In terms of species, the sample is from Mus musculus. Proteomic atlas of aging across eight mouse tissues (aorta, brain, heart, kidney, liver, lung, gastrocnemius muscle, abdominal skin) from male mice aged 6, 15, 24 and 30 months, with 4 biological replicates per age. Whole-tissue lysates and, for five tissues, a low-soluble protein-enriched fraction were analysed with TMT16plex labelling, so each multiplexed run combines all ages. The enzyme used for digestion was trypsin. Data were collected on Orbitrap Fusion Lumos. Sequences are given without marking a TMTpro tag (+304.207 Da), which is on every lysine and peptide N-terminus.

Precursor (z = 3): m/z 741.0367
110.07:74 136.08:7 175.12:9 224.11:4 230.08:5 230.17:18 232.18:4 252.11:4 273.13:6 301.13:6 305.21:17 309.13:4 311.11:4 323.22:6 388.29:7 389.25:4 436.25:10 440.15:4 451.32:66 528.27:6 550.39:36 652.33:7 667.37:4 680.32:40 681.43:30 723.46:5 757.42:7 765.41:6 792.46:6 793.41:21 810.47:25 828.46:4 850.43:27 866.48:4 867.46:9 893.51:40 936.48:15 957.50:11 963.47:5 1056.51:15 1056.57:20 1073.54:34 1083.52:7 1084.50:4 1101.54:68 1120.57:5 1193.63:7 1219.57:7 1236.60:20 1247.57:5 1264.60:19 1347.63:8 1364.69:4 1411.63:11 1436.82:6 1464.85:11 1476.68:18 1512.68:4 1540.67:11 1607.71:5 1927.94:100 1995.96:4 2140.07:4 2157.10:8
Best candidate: MDEIGNHYM[+15.9949]EMVK 99%
PTMs: oxidation on M9; Protein: Protein POF1B (Pof1b, Q8K4L4); Measured neutral mass: 2220.088 Da
Explained peaks: 110.07 imm H | 1101.54 b7 | 451.32 y1 | 893.51 y5-CH4SO | 680.32 b3 | 550.39 y2 | 1073.54 a7 | 681.43 y3 | 850.43 b5 | 810.47 y4 | 793.41 b4 | 1236.60 a8 | 1056.57 y6-CH4SO | 1264.60 b8 | 1476.68 b10-CH4SO | 305.21 intact tag | 1540.67 b10 | 1411.63 b9 | 957.50 y5 | 436.25 b1 | 1347.63 b9-CH4SO | 1083.52 b7-H2O | 136.08 imm Y | 652.33 a3 | 1193.63 y7-CH4SO | 765.41 a4 | 301.13 internal-HY | 273.13 internal-HY-CO | 792.46 y4-H2O | 1607.71 b11-CH4SO | 1247.57 b8-NH3 | 1120.57 y6 | 309.13 internal-GNH | 440.15 internal-YM[+15.9949]E | 311.11 internal-YM[+15.9949] | 1364.69 y9-CH4SO | 224.11 internal-NH-CO | 1512.68 a10 | 252.11 internal-NH | 1084.50 b7-NH3